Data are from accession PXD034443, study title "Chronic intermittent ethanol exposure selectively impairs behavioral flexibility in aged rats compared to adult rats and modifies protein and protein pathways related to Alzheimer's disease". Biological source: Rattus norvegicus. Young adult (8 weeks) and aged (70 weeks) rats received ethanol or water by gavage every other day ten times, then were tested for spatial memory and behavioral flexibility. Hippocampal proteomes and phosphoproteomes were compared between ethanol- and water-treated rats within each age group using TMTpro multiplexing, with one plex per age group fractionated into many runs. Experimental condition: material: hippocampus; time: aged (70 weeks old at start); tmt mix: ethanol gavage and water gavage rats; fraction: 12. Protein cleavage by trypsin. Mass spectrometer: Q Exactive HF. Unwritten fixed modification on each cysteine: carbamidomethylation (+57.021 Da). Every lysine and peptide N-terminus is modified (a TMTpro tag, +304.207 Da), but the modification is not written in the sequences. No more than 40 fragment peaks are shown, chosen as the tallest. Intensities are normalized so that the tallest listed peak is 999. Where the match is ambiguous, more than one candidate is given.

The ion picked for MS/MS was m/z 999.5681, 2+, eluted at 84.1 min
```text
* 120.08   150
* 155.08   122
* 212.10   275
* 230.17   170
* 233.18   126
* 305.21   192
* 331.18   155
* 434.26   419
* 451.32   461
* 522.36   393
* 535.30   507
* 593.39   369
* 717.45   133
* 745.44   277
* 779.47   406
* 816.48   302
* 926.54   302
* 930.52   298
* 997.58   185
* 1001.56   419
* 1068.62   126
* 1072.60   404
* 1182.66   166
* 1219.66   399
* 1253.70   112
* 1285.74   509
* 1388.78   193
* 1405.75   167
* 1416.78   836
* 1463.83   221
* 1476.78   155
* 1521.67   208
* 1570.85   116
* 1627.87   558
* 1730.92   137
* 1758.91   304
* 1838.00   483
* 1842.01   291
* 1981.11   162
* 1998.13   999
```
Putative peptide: ETPLANAAFWAAK
P(correct): 99%
Modified residues: only the fixed ones; Molecular formula: C81[13C]14H146N18[15N]4O24; Theoretical neutral mass: 1997.1231 Da; Intensity explained: 62%; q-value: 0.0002; Neutral mass: 1997.122 Da
Interpreted peaks: 451.32 is y1, 522.36 is y2, 593.39 is y3, 779.47 is y4, 926.54 is y5, 997.58 is y6, 1068.62 is y7, 1182.66 is y8, 1253.70 is y9, 1463.83 is y11, 434.26 is b1, 535.30 is b2, 745.44 is b4, 816.48 is b5, 930.52 is b6, 1001.56 is b7, 1072.60 is b8, 1219.66 is b9, 1405.75 is b10, 1476.78 is b11, 717.45 is a4, 1998.13 is precursor, 120.08 is immonium F, 305.21 is cleaved tag